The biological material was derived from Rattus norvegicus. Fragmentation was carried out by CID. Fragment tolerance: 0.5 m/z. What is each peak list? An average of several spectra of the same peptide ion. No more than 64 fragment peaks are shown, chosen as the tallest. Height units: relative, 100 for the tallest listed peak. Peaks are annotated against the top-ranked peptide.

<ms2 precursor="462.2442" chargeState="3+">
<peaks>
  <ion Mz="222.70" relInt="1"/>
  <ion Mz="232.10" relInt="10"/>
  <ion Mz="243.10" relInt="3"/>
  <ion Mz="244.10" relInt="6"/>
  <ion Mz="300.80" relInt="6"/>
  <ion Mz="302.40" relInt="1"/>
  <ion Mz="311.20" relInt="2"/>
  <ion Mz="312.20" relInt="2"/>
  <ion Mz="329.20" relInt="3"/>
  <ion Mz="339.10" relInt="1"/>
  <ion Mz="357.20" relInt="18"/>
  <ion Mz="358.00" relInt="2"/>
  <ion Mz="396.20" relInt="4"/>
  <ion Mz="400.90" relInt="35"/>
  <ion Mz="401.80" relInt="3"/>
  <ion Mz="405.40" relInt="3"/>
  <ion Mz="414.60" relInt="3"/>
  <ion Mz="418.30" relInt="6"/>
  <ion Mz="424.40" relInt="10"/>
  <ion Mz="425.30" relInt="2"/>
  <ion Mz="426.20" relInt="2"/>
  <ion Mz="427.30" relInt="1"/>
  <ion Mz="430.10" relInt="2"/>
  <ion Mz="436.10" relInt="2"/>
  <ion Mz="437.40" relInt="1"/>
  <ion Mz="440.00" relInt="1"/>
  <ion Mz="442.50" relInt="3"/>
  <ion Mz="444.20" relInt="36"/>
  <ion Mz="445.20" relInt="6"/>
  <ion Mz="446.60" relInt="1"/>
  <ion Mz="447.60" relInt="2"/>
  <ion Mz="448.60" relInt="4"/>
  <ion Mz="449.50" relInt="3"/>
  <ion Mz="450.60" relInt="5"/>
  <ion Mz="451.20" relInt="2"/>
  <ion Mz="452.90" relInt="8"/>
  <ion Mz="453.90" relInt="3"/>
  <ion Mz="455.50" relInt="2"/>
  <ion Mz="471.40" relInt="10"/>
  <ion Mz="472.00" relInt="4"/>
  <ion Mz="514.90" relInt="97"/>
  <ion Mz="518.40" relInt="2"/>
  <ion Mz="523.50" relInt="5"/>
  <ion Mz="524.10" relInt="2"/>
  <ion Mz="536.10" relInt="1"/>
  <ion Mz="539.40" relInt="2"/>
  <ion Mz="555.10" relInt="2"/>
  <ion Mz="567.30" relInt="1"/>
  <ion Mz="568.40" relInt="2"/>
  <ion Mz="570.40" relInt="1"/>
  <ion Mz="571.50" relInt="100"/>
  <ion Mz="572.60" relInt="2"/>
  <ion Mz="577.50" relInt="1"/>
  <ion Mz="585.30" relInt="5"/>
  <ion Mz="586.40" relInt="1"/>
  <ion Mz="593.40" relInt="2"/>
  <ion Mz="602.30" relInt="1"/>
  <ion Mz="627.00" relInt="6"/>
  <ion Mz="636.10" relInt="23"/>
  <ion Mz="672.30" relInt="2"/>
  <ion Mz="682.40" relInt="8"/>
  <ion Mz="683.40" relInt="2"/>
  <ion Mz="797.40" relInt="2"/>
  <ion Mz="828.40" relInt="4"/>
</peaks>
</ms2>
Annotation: 232.10: y2 +GR, 444.20: y4 +PD, 400.90: y7++ +SLR, 514.90: y9++ +DI, 571.50: y10++ +L, 636.10: y11++ +E, 424.40: y11+++, 244.10: b3 +GGE, 585.30: b6 +LDI, 471.40: b9++ +SLR, 357.20: b4 or y6++, 445.20: y4 iso1, 586.40: b6 iso1
Putative peptide: GGELDISLRPDGR
Posterior probability: 99%
Modified residues: none
Calculated mass: 1383.7106 Da
Intensity explained: 72%
Cleavages seen: 6 of 12
Protein's organism: Rattus norvegicus
Order taken from the database: D5-I6, S7-R9, P10-D11, G12-R13